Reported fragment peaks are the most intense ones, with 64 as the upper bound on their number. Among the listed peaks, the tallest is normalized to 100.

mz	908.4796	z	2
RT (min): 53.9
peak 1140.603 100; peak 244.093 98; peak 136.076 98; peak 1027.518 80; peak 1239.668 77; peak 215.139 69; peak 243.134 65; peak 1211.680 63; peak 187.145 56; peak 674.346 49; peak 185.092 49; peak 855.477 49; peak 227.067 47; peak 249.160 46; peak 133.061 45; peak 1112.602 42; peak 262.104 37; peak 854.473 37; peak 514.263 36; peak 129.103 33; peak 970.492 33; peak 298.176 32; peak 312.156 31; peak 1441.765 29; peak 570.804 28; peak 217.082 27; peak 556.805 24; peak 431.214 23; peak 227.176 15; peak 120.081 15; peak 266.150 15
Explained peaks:
mz,ion
133.061,y1
187.145,int TL-CO
215.139,int TL
217.082,b2
243.134,int LE
244.093,y2-H2O
262.104,y2
312.156,b3-H2O
431.214,b4
514.263,b10++
570.804,b11++
674.346,b6
970.492,b9
1027.518,b10
1112.602,a11
1140.603,b11
1211.680,a12
1239.668,b12
1441.765,b14
Rank 1: DTLTSRPAQGIVTTLEN
Confidence: 99%
Formula: C76H130N22O29 | Mass error: +4.0 ppm | Bond coverage: 10 of 16 | Protein match: Fibronectin (FN1, Q28377) | Position in protein: 1888-1904 | Taxon: Equus caballus | Measured neutral mass: 1814.945 Da | Termini: one end was not made by the enzyme | Order not fixed by the main ion series: D1-T2, L3-T4, S5-R6, P7-Q9

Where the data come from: The origin of the sample is Equus caballus. Experimental condition: material: synovial fluid; extract: ProteoMiner depleted. The protease here was trypsin. Acquisition was done on Q Exactive.